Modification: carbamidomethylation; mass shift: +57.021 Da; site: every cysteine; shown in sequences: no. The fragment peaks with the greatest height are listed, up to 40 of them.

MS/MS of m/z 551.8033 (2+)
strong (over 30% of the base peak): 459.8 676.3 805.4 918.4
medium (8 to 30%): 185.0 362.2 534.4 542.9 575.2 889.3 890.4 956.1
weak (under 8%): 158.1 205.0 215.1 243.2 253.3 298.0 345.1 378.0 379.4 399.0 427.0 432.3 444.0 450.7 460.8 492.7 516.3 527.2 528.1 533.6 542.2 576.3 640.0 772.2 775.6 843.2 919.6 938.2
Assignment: ALLEEDTALK [almost certain]
Modifications: none; Explained intensity: 73%; Bond coverage: 8 of 9; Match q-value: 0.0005; Protein: Succinate dehydrogenase subunit 7, mitochondrial (SDH7, Q6H611); Position in protein: 44-53; Neutral mass: 1101.592 Da
Peak identities:
y4 432.3
y6 676.3
y7 805.4
y8 918.4
y8++ 459.8
y9++ 516.3
b2 185.0
b3 298.0
b4 427.0
b7 772.2
b8 843.2
b9 956.1
y2-NH3 243.2
a4 399.0
p-H2O++ 542.9
y8 M+1 919.6

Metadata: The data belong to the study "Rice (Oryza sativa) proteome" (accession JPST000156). The sample analysed here came from Oryza sativa. Tryptic digests of cultured rice cell proteins, optionally fractionated by SCX or IEF; nanoLC-MS/MS on an LTQ Orbitrap hybrid ion trap-orbitrap. Recorded for this sample: material: undifferentiated cultured cells; extract: tryptic digest; fraction: SCX fraction 1. The enzyme used for digestion was trypsin. Data acquired on LTQ Orbitrap. Low-resolution MS/MS; allow 0.5 m/z on fragment masses.